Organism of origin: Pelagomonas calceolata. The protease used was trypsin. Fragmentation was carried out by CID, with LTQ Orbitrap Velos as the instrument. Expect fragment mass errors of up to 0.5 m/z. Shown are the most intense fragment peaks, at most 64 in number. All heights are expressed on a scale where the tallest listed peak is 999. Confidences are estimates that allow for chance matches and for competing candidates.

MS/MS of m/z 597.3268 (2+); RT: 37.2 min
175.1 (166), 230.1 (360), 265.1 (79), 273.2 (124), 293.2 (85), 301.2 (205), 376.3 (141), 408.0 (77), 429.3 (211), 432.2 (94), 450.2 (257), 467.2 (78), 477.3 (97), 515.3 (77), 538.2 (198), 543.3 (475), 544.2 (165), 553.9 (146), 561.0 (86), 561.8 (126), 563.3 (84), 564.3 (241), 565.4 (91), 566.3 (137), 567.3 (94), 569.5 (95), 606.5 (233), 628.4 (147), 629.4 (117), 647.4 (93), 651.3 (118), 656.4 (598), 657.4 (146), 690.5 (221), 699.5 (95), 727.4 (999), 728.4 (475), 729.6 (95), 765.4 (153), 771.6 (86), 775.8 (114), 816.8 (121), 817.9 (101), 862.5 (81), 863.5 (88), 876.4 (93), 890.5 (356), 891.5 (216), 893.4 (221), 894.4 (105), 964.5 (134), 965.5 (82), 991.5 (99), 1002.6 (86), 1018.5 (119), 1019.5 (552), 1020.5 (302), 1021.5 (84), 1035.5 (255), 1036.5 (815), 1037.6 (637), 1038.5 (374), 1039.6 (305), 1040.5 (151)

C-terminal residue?
R, that is, arginine.

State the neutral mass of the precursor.
1192.639 Da, calculated as (m/z − 1.00728) × 2.

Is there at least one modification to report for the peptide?
Yes. Reportable: a TMT 6/10/11-plex tag on the N-terminus.

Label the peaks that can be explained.
y1 +R	175.1
y3 +YE	467.2
y4 +A	538.2
y5 +L	651.3
y6 +N	765.4
y7 +Q	893.4
b1 +(tmt)-A	301.2
b2 +Q	429.3
b3 +N	543.3
b4 +L	656.4
b5 +A	727.4
b6 +Y	890.5
b7 +E	1019.5
y3-NH3	450.2
y7-NH3	876.4
a1	273.2
a3	515.3
a4	628.4
a5	699.5
a6	862.5
b3 iso1	544.2
b4 iso1	657.4
b5 iso1	728.4
b6 iso1	891.5
y7 iso1	894.4
b7 iso1	1020.5

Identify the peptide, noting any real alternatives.
* (tmt)-AQNLAYER, 0.99

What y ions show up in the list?
y1, y3, y4, y5, y6 and y7.

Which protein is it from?
RRM domain-containing protein (PCAL00307_LOCUS21643, A0A7S4EDR3), residues 157 to 164 (not unique: other genes encoding it, 1).

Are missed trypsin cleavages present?
It has none.